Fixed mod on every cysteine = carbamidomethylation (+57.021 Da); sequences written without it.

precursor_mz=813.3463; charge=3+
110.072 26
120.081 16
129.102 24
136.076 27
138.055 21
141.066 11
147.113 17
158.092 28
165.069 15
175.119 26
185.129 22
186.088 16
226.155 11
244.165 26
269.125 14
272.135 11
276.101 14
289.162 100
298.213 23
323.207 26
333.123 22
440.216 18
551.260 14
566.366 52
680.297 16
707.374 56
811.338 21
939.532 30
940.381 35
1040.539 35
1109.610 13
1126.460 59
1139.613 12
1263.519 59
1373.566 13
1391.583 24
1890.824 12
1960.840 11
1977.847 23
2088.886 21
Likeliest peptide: NAM(ox)QSGTNNIQHWEMEFDNR (0.99)
Mods: oxidation on M3; Theoretical neutral mass: 2437.0175 Da; Matched intensity: 57%; Bond coverage: 13 of 19; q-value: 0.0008; Precursor neutral mass: 2437.017 Da; Order not shown by the fragments: N1-A2, G6-I10, F17-D18
Peak labels:
110.072 26 H immonium
120.081 16 F immonium
129.102 24 none
136.076 27 none
138.055 21 none
141.066 11 none
147.113 17 none
158.092 28 a2
165.069 15 none
175.119 26 y1
185.129 22 none
186.088 16 b2
226.155 11 none
244.165 26 none
269.125 14 b3-CH4SO
272.135 11 y2-NH3
276.101 14 internal M(ox)Q
289.162 100 y2
298.213 23 none
323.207 26 none
333.123 22 b3
440.216 18 none
551.260 14 y4
566.366 52 none
680.297 16 y5
707.374 56 none
811.338 21 y6
939.532 30 none
940.381 35 y7
1040.539 35 none
1109.610 13 none
1126.460 59 y8
1139.613 12 none
1263.519 59 y9
1373.566 13 y10-H2O
1391.583 24 y10
1890.824 12 y15
1960.840 11 y16-NH3
1977.847 23 y16
2088.886 21 y17-NH3

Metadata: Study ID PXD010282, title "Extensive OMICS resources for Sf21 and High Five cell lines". Species listed for the study: Spodoptera frugiperda and Trichoplusia ni. Sample conditions: strain: Sf21; material: cells; extract: tryptic peptides, high pH reversed-phase prefractionated; method: MaxQuant Andromeda peak list, HCD FTMS. Digestion was done with trypsin. The software merged each recognised isotope cluster into one peak at charge 1.